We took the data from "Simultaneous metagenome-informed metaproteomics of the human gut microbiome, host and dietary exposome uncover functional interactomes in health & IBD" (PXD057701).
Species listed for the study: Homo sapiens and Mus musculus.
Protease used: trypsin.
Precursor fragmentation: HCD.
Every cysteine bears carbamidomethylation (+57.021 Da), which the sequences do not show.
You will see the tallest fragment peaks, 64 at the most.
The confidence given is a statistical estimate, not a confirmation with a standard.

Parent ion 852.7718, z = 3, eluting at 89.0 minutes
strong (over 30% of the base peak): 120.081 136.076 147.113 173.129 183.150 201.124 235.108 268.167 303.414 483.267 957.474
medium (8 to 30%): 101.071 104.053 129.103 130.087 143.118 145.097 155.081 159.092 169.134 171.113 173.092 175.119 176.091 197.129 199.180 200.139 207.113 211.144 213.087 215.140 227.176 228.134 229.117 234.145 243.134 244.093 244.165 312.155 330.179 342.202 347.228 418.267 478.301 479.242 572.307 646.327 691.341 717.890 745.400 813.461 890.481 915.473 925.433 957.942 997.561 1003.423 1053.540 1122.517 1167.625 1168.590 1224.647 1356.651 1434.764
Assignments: {"175.119": "y1 +R", "483.267": "y4 +PPN", "646.327": "y5 +Y", "745.400": "y6 +V", "957.474": "y8 +PD", "479.242": "y8^2", "1167.625": "y10 +PL", "1224.647": "y11 +G", "1434.764": "y13 +PI", "717.890": "y13^2", "173.092": "b2 +TA", "691.341": "b8", "1122.517": "b12", "1053.540": "y9-17", "155.081": "b2-18", "145.097": "a2", "268.167": "internal PIG", "312.155": "internal PDV", "478.301": "internal PIGPL", "104.053": "Imm-M", "120.081": "Imm-F", "136.076": "Imm-Y"}
Best hit: TASGGAFVMSNVPIGPLPDVYPPNR
Conf.: 0.90
Mods: none; Elemental formula: C115H178N30O34S; Theoretical neutral mass: 2555.2842 Da; Matched intensity: 43%; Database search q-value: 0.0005; Source protein: Chloride channel accessory 4A (Clca4a, A0A5F8MQB6); Neutral mass: 2555.294 Da; Order not fixed by the main ion series: T1-A2, S3-V8, M9-V12, P13-I14, P16-L17, P18-D19, P22-N24